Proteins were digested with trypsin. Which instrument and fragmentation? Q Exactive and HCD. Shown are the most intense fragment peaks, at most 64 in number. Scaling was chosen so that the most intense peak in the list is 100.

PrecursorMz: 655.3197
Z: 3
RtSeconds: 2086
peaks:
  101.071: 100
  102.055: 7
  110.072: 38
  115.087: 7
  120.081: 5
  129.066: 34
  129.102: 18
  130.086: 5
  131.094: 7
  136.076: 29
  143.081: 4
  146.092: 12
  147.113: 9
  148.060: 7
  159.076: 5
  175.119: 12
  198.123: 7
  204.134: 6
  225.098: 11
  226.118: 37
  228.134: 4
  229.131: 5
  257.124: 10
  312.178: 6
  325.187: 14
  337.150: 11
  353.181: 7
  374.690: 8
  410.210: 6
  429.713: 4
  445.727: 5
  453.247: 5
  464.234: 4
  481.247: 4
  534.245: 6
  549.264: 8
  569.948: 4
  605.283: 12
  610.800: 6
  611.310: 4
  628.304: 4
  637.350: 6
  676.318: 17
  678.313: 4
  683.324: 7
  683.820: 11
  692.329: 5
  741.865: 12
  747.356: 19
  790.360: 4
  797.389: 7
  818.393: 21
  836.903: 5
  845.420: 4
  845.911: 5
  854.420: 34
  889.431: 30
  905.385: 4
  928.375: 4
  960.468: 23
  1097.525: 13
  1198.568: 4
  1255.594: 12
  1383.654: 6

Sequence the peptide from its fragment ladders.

The 3+ precursor ion, m/z 655.3197, has neutral mass 1962.937 Da.

Series: y; read from: C-terminus; start: water plus a proton (19.018):
y1 175.119: +156.101 = R
y ion 534.245: +359.126 = an unassigned stretch
y ion 605.283: +71.038 = A
y ion 676.318: +71.035 = A
y ion 747.356: +71.038 = A
y ion 818.393: +71.037 = A
y ion 889.431: +71.038 = A
y ion 960.468: +71.037 = A
y ion 1097.525: +137.057 = H
y ion 1198.568: +101.043 = T
y ion 1255.594: +57.026 = G
y ion 1383.654: +128.060 = Q
Last y ion to MH+: 580.29 = an unassigned stretch

The b ions, taken from the N-terminus, build up from a proton (1.007):
b ion 129.066: +128.059 = possibly Q, or A + G (order not shown)
b ion 257.124: +128.058 = Q

Given the precursor mass, the b ion at 257.124 and the y ion at 1383.654 break bonds that are 324.17 apart: an unassigned stretch

Together the steps give [gap 128.059]Q[gap 324.17]QGTHAAAAAA[gap 359.126]R, with each open stretch written as its mass.

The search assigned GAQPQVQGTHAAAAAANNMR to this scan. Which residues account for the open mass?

- GA: calculated 128.059, observed 128.059
- PQV: calculated 324.180, observed 324.17
- NNM: calculated 359.126, observed 359.126
Peptide mass: 1962.944 Da (calculated).

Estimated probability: 99%
Peak assignments: 101.071: a2, 110.072: imm H, 115.087: internal AA-CO, 129.066: b2, 143.081: internal AA, 159.076: internal GT, 175.119: y1, 198.123: internal QP-CO, 226.118: internal QP, 228.134: internal QV, 229.131: a3, 257.124: b3, 325.187: internal PQV, 337.150: b4-NH3, 453.247: internal QPQV, 534.245: y4, 549.264: y11 2+, 569.948: y17 3+, 605.283: y5, 611.310: internal PQVQGT, 628.304: y13 2+, 676.318: y6, 683.324: y14-H2O 2+, 683.820: y14-NH3 2+, 692.329: y14 2+, 741.865: y15 2+, 747.356: y7, 818.393: y8, 845.420: y17-H2O 2+, 845.911: y17-NH3 2+, 854.420: y17 2+, 889.431: y9, 960.468: y10, 1097.525: y11, 1198.568: y12, 1255.594: y13, 1383.654: y14